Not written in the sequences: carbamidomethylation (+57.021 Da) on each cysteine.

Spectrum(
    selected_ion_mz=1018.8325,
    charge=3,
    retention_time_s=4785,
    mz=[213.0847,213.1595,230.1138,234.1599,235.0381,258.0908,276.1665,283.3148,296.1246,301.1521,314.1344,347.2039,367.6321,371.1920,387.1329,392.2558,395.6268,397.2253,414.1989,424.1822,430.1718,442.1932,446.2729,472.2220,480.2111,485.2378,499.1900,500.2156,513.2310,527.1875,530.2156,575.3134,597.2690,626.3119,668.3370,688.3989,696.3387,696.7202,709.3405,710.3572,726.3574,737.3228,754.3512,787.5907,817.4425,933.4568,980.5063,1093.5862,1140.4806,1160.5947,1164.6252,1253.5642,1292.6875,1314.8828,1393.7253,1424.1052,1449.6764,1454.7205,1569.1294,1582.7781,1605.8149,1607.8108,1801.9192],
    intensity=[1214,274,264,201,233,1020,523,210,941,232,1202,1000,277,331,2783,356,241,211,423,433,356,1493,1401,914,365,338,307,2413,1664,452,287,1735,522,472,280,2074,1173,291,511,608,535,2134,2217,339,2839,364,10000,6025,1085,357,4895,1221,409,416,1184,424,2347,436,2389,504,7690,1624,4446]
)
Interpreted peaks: y2 at 276.1665 | y3 at 347.2039 | y4 at 446.2729 | y5 at 575.3134 | y6 at 688.3989 | y7 at 817.4425 | y8 at 980.5063 | y9 at 1093.5862 | y10 at 1164.6252 | y11 at 1292.6875 | y12 at 1393.7253 | y14 at 1605.8149 | y16 at 1801.9192 | b4 at 430.1718 | b7 at 754.3512 | b10 at 1140.4806 | b11 at 1253.5642 | b13 at 1449.6764 | b5-NH3 at 527.1875 | b7-NH3 at 737.3228 | a7 at 726.3574 | int(PD) at 213.0847 | int(TQ) at 230.1138 | int(PC) at 258.0908 | int(PDT-H2O) at 296.1246 | int(TQA) at 301.1521 | int(PDT) at 314.1344 | int(PCE) at 387.1329 | int(PDTQ) at 442.1932 | int(IPCE) at 500.2156 | int(PDTQA) at 513.2310 | int(PIPCE) at 597.2690 | int(PDTQAI) at 626.3119 | int(PCEIPV) at 696.3387 | int(PIPCEI) at 710.3572
Putative peptide: WAGDNPIPCEIPVPDTQAIYEIEVATR [99%]
Chemical formula: C136H208N34O44S; Monoisotopic mass: 3053.4804 Da; Backbone bonds with an ion: 16 of 26; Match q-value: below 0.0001; Protein match: Ig-like domain-containing protein (A0A5K4FAN4); Species: Schistosoma mansoni; Measured neutral mass: 3053.476 Da

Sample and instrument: The sample was prepared from Schistosoma mansoni. Experimental condition: material: esophageal fragment; time: adult, 45 days after mouse infection. Enzymatic digestion was performed using trypsin.